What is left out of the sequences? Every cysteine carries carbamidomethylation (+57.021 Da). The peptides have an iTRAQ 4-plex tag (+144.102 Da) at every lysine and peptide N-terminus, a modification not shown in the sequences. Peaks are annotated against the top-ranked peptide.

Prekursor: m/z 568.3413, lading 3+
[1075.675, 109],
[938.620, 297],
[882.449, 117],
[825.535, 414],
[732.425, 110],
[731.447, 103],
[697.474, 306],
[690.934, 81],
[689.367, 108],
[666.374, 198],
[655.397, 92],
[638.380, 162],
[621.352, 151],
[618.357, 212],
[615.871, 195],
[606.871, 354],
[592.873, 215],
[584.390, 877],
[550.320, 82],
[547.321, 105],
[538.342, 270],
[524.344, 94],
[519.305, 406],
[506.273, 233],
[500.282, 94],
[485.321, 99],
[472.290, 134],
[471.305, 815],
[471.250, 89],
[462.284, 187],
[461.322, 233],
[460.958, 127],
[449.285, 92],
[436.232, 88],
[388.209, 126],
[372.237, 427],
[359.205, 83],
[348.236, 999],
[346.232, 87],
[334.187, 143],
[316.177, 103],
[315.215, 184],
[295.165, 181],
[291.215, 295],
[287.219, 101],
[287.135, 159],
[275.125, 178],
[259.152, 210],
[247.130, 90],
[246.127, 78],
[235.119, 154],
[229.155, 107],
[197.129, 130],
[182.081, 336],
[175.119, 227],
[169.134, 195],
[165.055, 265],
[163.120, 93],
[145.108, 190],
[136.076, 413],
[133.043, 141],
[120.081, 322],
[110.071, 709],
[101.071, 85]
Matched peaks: Imm-Q 101.071 | Imm-H 110.071 | Imm-Y 136.076 | tag ion 145.108 | PV-CO internal 169.134 | y1 182.081 | PV internal 197.129 | HP internal 235.119 | HH-CO internal 247.130 | b1 259.152 | HH internal 275.125 | y2 295.165 | HPV internal 334.187 | b2 372.237 | LHH internal 388.209 | HHPV internal 471.250 | b3 471.305 | b8 2+ 538.342 | b4 584.390 | b9 2+ 606.871 | b10 2+ 655.397 | b5 697.474 | b6 825.535 | b7 938.620 | b8 1075.675
Leading candidate: NIVLIQLHHPVIY (near certain)
Modified residues: only the fixed ones; Explained intensity: 51%; Bonds covered: 12 of 12; Protein: Inactive serine protease 39 (Prss39, O70169); Protein's organism: Mus musculus; Precursor neutral mass: 1702.002 Da; Specificity: one end was not made by the enzyme; Order not shown by the fragments: none

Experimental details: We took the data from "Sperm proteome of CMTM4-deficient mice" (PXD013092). The sample originates from Mus musculus. The sample: material: sperm; itraq mix: Cmtm4 knockout and wild type. The protease here was trypsin. Acquisition was done on Q Exactive.